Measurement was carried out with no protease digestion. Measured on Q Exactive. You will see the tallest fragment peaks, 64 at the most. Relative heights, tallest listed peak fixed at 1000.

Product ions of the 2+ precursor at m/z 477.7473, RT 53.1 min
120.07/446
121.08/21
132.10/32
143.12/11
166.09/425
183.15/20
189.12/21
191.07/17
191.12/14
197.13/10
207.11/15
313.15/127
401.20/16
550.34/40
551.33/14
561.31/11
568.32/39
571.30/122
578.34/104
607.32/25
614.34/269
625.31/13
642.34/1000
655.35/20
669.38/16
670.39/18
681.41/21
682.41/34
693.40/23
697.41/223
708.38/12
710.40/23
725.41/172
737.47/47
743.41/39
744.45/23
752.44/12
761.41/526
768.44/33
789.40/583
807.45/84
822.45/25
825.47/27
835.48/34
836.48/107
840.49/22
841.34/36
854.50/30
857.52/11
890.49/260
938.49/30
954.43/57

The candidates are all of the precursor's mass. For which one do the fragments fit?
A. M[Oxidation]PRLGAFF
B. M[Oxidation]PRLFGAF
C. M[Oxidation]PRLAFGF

A = M[Oxidation]PRLGAFF.

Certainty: 0.99
Assigned peaks: 642.34 -> b6, 789.40 -> b7, 761.41 -> a7, 166.09 -> y1, 614.34 -> a6, 725.41 -> b7-CH4SO, 313.15 -> y2, 571.30 -> b5, 578.34 -> b6-CH4SO, 807.45 -> y7, 710.40 -> y6, 401.20 -> b3, 625.31 -> b6-NH3